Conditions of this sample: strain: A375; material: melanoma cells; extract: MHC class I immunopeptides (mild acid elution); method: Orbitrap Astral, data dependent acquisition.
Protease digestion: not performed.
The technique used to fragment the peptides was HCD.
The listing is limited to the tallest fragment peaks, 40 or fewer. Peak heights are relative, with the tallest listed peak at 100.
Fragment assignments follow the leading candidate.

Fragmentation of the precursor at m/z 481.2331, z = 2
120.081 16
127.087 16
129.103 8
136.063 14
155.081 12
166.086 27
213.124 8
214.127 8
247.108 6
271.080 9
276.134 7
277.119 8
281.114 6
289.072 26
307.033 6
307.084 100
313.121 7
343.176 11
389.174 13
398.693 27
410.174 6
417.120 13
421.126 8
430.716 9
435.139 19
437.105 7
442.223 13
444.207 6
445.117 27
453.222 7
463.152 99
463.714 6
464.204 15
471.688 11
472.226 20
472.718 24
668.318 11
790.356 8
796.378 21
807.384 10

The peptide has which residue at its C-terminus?
Phenylalanine, F.

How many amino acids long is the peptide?
Peptide length = 8 residues.

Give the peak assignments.
166.086 → y1
807.384 → y6
155.081 → b2
442.223 → b4
668.318 → b6
796.378 → b7
398.693 → b7++
276.134 → y2-H2O
277.119 → y2-NH3
790.356 → y6-NH3
444.207 → y7-NH3++
127.087 → a2
472.226 → precursor-H2O++
472.718 → precursor-NH3++
120.081 → imm(F)

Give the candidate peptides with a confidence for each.
1. GPMRPEQF (almost certain)

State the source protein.
G antigen 12G (GAGE12G, P0CL81), residues 25 to 32; number of other genes with the same peptide: 12.

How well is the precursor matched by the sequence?
The calculated m/z comes out at 481.2316, for an error of +3.0 ppm.